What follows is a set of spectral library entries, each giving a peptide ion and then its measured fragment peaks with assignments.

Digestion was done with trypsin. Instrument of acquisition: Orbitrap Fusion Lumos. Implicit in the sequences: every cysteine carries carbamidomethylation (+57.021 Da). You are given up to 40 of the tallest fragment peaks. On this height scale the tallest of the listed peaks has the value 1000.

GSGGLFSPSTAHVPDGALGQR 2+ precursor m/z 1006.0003
{157.0965, 40}
{175.1178, 52} <y1>
{185.0917, 64}
{259.1023, 53} <b4>
{312.1537, 57} <int VPD>
{344.1921, 93} <a5>
{354.1760, 55} <b5-H2O>
{360.1964, 50} <y3>
{372.1880, 44} <b5>
{399.1877, 116}
{441.2066, 45}
{466.2388, 37}
{494.2374, 79} <int PSTAH>
{501.2444, 37} <b6-H2O>
{581.2684, 37}
{588.2781, 37} <b7-H2O>
{593.3019, 74} <int PSTAHV>
{601.3400, 635} <y6>
{680.3352, 61}
{791.4033, 51}
{796.3887, 57} <y8-NH3>
{813.4194, 1000} <y8>
{912.4879, 248} <y9>
{977.4874, 45} <y20^2>
{1049.5464, 248} <y10>
{1071.5240, 46} <a12>
{1099.5198, 139} <b12>
{1120.5760, 149} <y11>
{1133.5682, 51}
{1170.5854, 78} <a13>
{1198.5834, 87} <b13>
{1221.6289, 42} <y12>
{1308.6644, 55} <y13>
{1387.6976, 45} <y14-H2O>
{1405.7147, 611} <y14>
{1449.7056, 38}
{1492.7524, 224} <y15>
{1493.7219, 57}
{1639.8105, 62} <y16>
{2010.9821, 190} <p>
Probability: 0.99

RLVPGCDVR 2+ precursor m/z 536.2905
{157.1084, 13} <y1-H2O>
{175.1187, 60} <y1>
{211.1441, 10}
{215.1382, 17}
{217.1365, 22}
{225.1715, 15}
{253.1656, 15} <b2-NH3>
{257.1595, 14} <y2-NH3>
{274.1866, 455} <y2>
{341.2654, 13} <a3>
{369.2600, 34} <b3>
{430.1371, 23} <int PGCD>
{485.3408, 10}
{700.3730, 13}
{703.3175, 50} <y6>
{726.4074, 56}
{781.3630, 53} <b7-NH3>
{798.3909, 463} <b7>
{802.3882, 23} <y7>
{828.4097, 22}
{897.4584, 16} <b8>
{915.4684, 34} <y8>
{1012.5180, 24}
{1052.6047, 19}
{1054.5446, 77}
{1071.5719, 1000} <p>
Probability: 0.99

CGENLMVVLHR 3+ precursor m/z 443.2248
{104.0527, 103} <imm. M>
{110.0712, 63} <imm. H>
{133.0431, 34} <a1>
{169.1330, 31}
{173.1282, 557}
{175.1187, 140} <y1>
{185.1646, 168}
{201.1231, 132}
{211.1796, 31}
{213.0865, 27}
{213.1594, 36}
{218.0594, 32} <b2>
{295.1506, 39} <y2-NH3>
{301.1143, 23} <int GEN>
{312.1779, 67} <y2>
{314.2065, 35}
{347.1014, 57} <b3>
{350.1454, 43}
{389.2503, 105}
{408.2374, 22} <y3-NH3>
{425.2605, 198} <y3>
{459.2556, 33}
{461.1429, 99} <b4>
{488.3182, 116}
{524.3295, 307} <y4>
{529.2066, 44}
{546.2363, 35} <a5>
{557.2020, 86} <b5-NH3>
{574.2292, 128} <b5>
{612.2419, 34}
{623.3983, 272} <y5>
{625.3772, 368}
{688.2463, 29} <b6-NH3>
{705.2678, 31} <b6>
{740.4030, 182}
{750.3867, 38}
{754.4364, 92} <y6>
{819.4465, 172}
{837.4560, 1000}
{936.5245, 103}
Probability: 0.99

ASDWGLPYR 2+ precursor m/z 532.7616
{113.0707, 24}
{130.0650, 29}
{131.0815, 88} <a2>
{132.0804, 21}
{136.0755, 70} <imm. Y>
{141.0655, 54} <b2-H2O>
{143.0449, 24}
{157.0605, 21}
{159.0761, 64} <b2>
{159.0912, 293} <imm. W>
{175.1187, 123} <y1>
{187.0868, 27}
{201.1233, 20}
{203.0659, 22} <int SD>
{212.1027, 24}
{244.1100, 33} <int WG>
{256.0918, 154} <b3-H2O>
{258.1437, 24}
{274.1163, 91} <int DW-CO>
{284.1015, 27}
{299.1376, 31}
{302.1124, 50} <int DW>
{351.1640, 21}
{359.1343, 54} <int DWG>
{403.1937, 26}
{418.2079, 159} <y3-NH3>
{432.1884, 54}
{435.2345, 522} <y3>
{506.2771, 37}
{517.2039, 34} <b5>
{548.3193, 141} <y4>
{605.3395, 1000} <y5>
{619.3596, 31}
{733.3613, 53}
{738.3790, 55}
{747.4160, 24}
{774.3912, 100} <y6-NH3>
{791.4185, 475} <y6>
{906.4448, 261} <y7>
{993.4745, 71} <y8>
Probability: 0.99